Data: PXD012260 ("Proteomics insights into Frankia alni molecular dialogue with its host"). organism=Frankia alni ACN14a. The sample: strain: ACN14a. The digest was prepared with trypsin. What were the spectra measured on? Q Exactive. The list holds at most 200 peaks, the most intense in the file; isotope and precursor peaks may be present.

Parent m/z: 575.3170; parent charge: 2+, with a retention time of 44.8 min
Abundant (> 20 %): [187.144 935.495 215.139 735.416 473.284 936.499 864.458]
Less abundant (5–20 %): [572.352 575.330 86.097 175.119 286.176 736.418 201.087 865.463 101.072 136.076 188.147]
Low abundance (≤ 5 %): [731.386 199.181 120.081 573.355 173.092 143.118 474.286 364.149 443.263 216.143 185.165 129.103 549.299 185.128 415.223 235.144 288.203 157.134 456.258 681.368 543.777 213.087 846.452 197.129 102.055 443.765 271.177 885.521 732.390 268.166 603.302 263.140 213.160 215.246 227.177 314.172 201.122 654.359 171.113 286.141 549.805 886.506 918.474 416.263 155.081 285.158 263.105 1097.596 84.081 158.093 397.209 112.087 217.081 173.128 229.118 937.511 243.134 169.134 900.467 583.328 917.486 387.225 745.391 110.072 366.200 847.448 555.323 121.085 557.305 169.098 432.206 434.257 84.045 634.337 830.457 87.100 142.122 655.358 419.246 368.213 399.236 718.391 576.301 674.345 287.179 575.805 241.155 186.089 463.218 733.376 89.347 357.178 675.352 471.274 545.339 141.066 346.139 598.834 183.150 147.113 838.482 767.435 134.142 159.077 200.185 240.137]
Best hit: TLAEYVGQLR, probability 99%
Cleavages seen: 8 of 9
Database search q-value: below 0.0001
Source protein: N5-carboxyaminoimidazole ribonucleotide mutase (purE, Q0RB99)
Neutral mass: 1148.619 Da
Residues whose order the peaks leave open: T1-L2
Labelled peaks:
immonium E-H2O	84.045
immonium L/I	86.097
immonium L/I iso1	87.100
immonium Q	101.072
immonium E	102.055
immonium R-NH3	112.087
immonium Y	136.076
int LA-CO	157.134
y1-NH3	158.093
int AE-CO	173.092
y1	175.119
int LA	185.128
int GQ	186.089
a2	187.144
a2 iso1	188.147
b2-H2O	197.129
int AE	201.087
b2	215.139
b2 iso1	216.143
int YV-CO	235.144
int YV	263.140
b3-H2O	268.166
y2-NH3	271.177
int VGQ	285.158
b3	286.176
b3 iso1	287.179
y2	288.203
int LAE	314.172
int AEY-H2O	346.139
int AEY	364.149
y6++	368.213
a4	387.225
b4-H2O	397.209
y3-NH3	399.236
b4	415.223
y3	416.263
y4-NH3	456.258
int AEYV	463.218
y4	473.284
y4 iso1	474.286
y5-NH3	555.323
y5	572.352
y5 iso1	573.355
y6-NH3	718.391
y6	735.416
y6 iso1	736.418
y7-H2O	846.452
y7-H2O iso1	847.448
y7	864.458
y7 iso1	865.463
y8-H2O	917.486
y8-NH3	918.474
y8	935.495
y8 iso1	936.499